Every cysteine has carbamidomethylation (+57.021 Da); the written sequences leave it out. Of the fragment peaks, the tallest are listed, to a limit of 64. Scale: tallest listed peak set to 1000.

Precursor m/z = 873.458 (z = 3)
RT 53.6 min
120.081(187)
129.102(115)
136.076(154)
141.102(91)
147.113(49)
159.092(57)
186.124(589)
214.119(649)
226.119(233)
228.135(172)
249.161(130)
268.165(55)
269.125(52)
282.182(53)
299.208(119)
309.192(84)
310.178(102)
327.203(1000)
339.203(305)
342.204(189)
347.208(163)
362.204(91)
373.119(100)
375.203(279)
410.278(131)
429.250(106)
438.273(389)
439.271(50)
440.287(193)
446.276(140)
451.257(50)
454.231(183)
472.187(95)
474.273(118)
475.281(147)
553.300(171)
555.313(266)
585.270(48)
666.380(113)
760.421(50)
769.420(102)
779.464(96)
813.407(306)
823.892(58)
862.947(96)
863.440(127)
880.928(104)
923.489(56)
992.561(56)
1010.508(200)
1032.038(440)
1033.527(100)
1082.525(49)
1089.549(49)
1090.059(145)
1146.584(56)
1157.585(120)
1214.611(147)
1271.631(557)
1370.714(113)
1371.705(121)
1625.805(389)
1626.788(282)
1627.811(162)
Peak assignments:
y1 +K: 147.113
y4 +GSA: 362.204
y5 +L: 475.281
y8 +ADV: 760.421
y9 +Y: 923.489
y10 +S: 1010.508
y11 +F: 1157.585
y12 +G: 1214.611
y13 +G: 1271.631
y14 +V: 1370.714
y1-H2O: 129.102
b6-H2O: 553.300
Imm-F: 120.081
Imm-Y: 136.076
Sequence: AIGLDTFRGVAFVGGFSYADVLGSAK
Estimated confidence: fairly high, 90%
Explained intensity: 19%
Protein: Phosphoribosylformylglycinamidine synthase (PFAS, O15067)
Residues: 1102-1127
Taxon: Homo sapiens
Precursor neutral mass: 2617.352 Da
Order not fixed by the main ion series: A1-F12, A19-V21, G23-A25
Likely also present: NVLLDPQLVPGGGASEMAVAHALTEK [z=3] - b2 214.119, b3 327.203, b4 440.287, b5 555.313, y7 769.420, y17 1625.805

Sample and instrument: The sample derives from Homo sapiens. Fragmentation = HCD.